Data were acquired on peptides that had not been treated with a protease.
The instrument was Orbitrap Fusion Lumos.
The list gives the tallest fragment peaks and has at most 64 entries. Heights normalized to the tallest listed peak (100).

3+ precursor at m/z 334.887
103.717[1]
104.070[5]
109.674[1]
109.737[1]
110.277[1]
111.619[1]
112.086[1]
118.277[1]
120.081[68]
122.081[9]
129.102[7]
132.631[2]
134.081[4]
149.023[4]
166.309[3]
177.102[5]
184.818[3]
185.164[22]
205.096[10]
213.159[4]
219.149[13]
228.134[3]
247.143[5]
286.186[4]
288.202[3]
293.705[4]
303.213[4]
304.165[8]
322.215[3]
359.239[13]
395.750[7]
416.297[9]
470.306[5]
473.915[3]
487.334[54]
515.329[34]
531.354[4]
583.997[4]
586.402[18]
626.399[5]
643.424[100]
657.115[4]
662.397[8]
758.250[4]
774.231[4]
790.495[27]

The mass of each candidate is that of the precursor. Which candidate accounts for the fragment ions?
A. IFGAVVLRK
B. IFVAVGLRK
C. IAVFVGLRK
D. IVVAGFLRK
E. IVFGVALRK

E, IVFGVALRK. Compare the matched b and y ions: 2 for A, 4 for B, 2 for C, 5 for D and 10 for E.

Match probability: 0.99
Fragment ions: Imm-R-NH3 112.086, Imm-F 120.081, y1-H2O 129.102, int(FG-CO) 177.102, a2 185.164, int(FG) 205.096, b2 213.159, int(VF-CO) 219.149, int(GVA) 228.134, int(VF) 247.143, y2-NH3 286.186, y5++ 293.705, y2 303.213, int(VFG) 304.165, y6++ 322.215, y7++ 395.750, y3 416.297, y4-NH3 470.306, y4 487.334, y5 586.402, y6-NH3 626.399, y6 643.424, y7 790.495